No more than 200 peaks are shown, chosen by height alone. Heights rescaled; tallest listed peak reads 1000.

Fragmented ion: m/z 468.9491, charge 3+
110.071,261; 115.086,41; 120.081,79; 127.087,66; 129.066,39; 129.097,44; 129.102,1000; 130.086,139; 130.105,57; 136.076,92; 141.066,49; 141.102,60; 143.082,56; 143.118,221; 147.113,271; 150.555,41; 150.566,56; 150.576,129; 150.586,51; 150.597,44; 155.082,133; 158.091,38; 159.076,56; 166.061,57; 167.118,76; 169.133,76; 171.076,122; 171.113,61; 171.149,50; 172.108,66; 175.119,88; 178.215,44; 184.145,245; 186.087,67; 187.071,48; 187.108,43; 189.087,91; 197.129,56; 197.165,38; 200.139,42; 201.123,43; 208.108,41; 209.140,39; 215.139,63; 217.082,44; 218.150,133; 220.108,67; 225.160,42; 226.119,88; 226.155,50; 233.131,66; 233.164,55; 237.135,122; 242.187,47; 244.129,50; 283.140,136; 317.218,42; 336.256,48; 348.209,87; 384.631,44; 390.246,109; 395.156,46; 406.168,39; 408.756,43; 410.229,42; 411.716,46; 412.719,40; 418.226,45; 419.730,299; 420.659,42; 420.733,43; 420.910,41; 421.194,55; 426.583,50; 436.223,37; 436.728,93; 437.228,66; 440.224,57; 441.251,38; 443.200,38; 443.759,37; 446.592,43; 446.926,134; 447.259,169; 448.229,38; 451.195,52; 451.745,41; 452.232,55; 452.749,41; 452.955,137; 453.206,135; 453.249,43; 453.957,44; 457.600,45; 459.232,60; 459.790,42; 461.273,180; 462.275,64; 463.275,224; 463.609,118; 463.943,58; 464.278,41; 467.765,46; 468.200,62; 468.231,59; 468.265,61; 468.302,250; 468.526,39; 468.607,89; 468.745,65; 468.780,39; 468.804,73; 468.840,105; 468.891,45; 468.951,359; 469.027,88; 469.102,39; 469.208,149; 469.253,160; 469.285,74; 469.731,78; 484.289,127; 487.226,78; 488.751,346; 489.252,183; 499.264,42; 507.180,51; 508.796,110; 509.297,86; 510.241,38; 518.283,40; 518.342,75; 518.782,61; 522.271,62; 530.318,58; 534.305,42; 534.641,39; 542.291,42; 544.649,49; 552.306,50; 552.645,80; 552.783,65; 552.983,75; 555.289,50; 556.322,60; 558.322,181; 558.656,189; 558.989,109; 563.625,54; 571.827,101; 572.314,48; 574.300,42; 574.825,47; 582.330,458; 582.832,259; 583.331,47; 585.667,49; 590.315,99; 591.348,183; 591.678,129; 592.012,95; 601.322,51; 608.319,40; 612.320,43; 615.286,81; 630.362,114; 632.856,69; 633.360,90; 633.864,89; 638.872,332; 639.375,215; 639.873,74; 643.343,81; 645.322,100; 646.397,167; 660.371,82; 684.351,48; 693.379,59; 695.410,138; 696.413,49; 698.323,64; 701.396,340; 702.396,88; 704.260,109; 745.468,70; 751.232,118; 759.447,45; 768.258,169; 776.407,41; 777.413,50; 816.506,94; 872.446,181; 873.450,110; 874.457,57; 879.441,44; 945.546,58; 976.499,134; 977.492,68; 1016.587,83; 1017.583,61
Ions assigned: 120.081 (immonium F); 129.102 (y1-H2O); 130.086 (y1-NH3); 130.105 (y1-H2O 13C); 147.113 (y1); 225.160 (b2-NH3); 242.187 (b2); 390.246 (y3); 408.756 (y7 2+); 463.275 (precursor-NH3 3+); 463.609 (precursor-NH3 3+ 13C); 463.943 (precursor-NH3 3+ 13C2); 464.278 (precursor-NH3 3+ 13C3); 468.951 (precursor 3+); 508.796 (y9 2+); 509.297 (y9 2+ 13C); 518.342 (y4); 572.314 (b5-NH3); 582.330 (y10 2+); 582.832 (y10 2+ 13C); 583.331 (y10 2+ 13C2); 630.362 (y11-NH3 2+); 638.872 (y11 2+); 639.375 (y11 2+ 13C); 639.873 (y11 2+ 13C2); 643.343 (b6-NH3); 646.397 (y5); 660.371 (b6); 745.468 (y6); 759.447 (b7); 816.506 (y7); 945.546 (y8); 1016.587 (y9); 1017.583 (y9 13C)
Possible sequences:
* KLFAEAVQKSRK (confidence 99%)
Mods: none; Chemical formula: C63H109N19O17; Calculated mass: 1403.8249 Da; Explained intensity: 28%; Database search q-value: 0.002; Protein: Carbamoyl-phosphate synthase [ammonia], mitochondrial (CPS1, P31327); Protein's organism: Homo sapiens; Measured neutral mass: 1403.825 Da; Stretches of unproven order: S10-R11

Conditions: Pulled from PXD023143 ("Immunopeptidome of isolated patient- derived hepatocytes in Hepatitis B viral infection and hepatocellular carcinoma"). Species sampled: Homo sapiens. Experimental condition: extract: HLA-I bound peptides (immunoprecipitation). Protease digestion: not performed. MS/MS on Orbitrap Fusion Lumos, fragmentation by HCD.